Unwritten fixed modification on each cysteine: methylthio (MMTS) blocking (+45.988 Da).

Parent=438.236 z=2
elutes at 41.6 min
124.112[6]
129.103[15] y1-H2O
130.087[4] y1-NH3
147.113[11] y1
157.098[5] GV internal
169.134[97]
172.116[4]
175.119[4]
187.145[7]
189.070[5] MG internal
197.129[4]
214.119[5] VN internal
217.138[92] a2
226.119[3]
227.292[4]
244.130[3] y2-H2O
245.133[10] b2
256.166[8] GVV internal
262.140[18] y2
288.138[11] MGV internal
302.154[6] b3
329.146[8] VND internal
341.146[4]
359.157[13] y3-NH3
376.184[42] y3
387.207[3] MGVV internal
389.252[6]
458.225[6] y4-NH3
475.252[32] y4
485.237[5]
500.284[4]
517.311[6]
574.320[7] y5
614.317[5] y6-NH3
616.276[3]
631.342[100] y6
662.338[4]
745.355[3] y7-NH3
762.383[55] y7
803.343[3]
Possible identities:
* IMGVVNDK | 99%
Elemental formula: C37H66N10O12S
Bonds covered: 7 of 7
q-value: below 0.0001
Measured neutral mass: 874.457 Da
Order not shown by the fragments: none

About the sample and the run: Species: Arabidopsis thaliana. Sample conditions: strain: Col-0; material: seedlings, 7-day-old; extract: streptavidin pull-down of biotinylated proteins, on-bead trypsin digest. Cleaved with trypsin. MS2 spectra: HCD, acquired on Orbitrap Exploris 480.